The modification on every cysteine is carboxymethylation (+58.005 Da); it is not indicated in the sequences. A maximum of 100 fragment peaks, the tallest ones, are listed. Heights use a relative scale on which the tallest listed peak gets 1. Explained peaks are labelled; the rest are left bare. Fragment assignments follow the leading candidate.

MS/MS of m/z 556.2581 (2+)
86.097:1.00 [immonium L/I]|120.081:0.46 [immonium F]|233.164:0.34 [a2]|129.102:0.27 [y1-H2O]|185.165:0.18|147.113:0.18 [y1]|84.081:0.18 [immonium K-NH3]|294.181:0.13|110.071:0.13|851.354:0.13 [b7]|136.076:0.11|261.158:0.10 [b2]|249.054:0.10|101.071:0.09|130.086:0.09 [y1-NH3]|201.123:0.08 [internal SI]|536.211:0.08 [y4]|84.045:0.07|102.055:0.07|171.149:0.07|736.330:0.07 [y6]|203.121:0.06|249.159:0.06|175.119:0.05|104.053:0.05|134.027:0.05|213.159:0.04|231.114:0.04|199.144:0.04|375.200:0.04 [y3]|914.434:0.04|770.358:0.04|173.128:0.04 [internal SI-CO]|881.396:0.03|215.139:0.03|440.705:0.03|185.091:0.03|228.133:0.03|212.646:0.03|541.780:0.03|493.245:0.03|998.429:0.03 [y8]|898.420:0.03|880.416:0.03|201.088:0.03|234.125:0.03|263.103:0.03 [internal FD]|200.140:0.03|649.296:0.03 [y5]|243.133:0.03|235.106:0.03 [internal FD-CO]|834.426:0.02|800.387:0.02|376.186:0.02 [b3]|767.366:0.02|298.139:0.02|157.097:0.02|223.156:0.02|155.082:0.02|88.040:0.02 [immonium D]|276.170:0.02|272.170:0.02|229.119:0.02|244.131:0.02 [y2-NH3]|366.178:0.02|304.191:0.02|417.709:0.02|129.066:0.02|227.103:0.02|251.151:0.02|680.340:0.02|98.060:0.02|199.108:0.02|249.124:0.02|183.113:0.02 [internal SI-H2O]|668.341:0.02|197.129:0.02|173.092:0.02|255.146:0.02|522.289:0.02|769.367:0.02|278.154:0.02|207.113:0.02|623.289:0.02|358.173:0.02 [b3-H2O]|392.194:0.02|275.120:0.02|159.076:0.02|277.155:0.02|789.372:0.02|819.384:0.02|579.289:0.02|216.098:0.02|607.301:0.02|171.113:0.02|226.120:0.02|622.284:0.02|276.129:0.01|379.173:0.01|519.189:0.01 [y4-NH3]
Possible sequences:
#1 LFDSICNNK | 99%
Molecular formula: C47H74N12O17S; Precursor error: +0.1 ppm; Matched intensity: 55%; Backbone bonds with an ion: 8 of 8; Precursor neutral mass: 1110.502 Da
Another precursor seems to contribute: VVFSTGSYPR/2 at m/z 556.79, with y1 at 175.119 | b2 at 199.144 | y2 at 272.170 | y5 at 579.289 | y6 at 680.340 | y7 at 767.366 | y8 at 914.434

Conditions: Species in the dataset: Callithrix jacchus and Mus musculus. The sample: health: normal; time: adult; extract: postsynaptic density fraction. The enzyme used for digestion was trypsin. Instrument used: Q Exactive HF-X. Fragmentation used: HCD.